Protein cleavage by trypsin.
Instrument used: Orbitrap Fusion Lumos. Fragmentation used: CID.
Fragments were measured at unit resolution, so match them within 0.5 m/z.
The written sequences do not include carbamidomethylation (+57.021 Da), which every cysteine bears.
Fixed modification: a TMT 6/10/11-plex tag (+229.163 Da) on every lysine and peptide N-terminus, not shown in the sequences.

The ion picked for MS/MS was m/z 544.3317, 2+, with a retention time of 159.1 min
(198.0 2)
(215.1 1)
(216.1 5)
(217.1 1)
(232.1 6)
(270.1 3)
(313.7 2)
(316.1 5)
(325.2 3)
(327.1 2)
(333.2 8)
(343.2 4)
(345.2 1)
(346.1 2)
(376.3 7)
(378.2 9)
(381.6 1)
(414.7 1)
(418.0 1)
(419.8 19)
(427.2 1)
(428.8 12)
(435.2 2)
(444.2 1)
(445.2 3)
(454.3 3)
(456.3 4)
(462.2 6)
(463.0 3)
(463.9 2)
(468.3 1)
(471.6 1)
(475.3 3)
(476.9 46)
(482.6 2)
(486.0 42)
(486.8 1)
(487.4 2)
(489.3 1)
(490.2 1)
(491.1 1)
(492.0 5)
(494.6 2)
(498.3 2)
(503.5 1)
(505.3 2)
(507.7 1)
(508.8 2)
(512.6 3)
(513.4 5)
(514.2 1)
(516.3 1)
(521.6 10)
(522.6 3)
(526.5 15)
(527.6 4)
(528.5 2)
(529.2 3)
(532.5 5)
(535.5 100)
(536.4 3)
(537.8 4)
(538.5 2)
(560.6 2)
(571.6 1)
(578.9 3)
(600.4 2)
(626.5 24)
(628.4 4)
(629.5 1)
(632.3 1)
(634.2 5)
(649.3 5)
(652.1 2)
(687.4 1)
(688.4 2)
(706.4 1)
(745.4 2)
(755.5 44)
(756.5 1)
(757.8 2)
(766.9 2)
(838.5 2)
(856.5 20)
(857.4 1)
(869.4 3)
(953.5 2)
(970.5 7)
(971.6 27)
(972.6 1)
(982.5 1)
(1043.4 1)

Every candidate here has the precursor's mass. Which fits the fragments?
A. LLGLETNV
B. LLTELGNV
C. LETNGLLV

Result: A, LLGLETNV.

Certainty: confident
Ions assigned:
- y2, 232.1
- y3-NH3, 316.1
- y3, 333.2
- b1, 343.2
- y4-NH3, 445.2
- b2, 456.3
- y4, 462.2
- b3, 513.4
- b3 iso1, 514.2
- parent-H2O++, 535.5
- b4, 626.5
- y7, 745.4
- b5, 755.5
- b5 iso1, 756.5
- b6-H2O, 838.5
- b6, 856.5
- b6 iso1, 857.4
- b7, 970.5